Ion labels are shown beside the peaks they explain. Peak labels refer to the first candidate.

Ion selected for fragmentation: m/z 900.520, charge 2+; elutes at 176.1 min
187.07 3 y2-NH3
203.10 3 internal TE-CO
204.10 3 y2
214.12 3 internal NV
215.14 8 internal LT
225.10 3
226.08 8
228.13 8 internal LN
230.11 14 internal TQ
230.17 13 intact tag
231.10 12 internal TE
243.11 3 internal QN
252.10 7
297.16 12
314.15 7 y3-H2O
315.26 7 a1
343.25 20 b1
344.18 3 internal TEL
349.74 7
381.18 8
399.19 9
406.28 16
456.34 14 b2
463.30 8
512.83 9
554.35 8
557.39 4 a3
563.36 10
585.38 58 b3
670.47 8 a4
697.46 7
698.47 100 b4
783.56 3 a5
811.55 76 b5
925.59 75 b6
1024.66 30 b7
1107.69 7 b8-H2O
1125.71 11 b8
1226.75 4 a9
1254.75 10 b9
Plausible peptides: {"[TMT6plex]-IIELLNVTELTQNA": "firm"}
Modified residues: a TMT 6/10/11-plex tag on the N-terminus
Cleavages seen: 10 of 13
Source protein: Signal transducer and activator of transcription 1-alpha/beta (STAT1, P42224)
Taxon: Homo sapiens
Residues the ladder does not order: L10-Q12, N13-A14

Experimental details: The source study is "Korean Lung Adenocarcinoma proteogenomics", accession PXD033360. The sample under study is from Homo sapiens. Sample conditions: material: lung tissue; clinical group: never-smoker lung adenocarcinoma without EGFR or ALK alteration; extract: tryptic peptides, high-pH reversed-phase fraction, global proteome; fraction: 10. The proteins underwent trypsin digestion. Instrument: Q Exactive (fragmentation by HCD).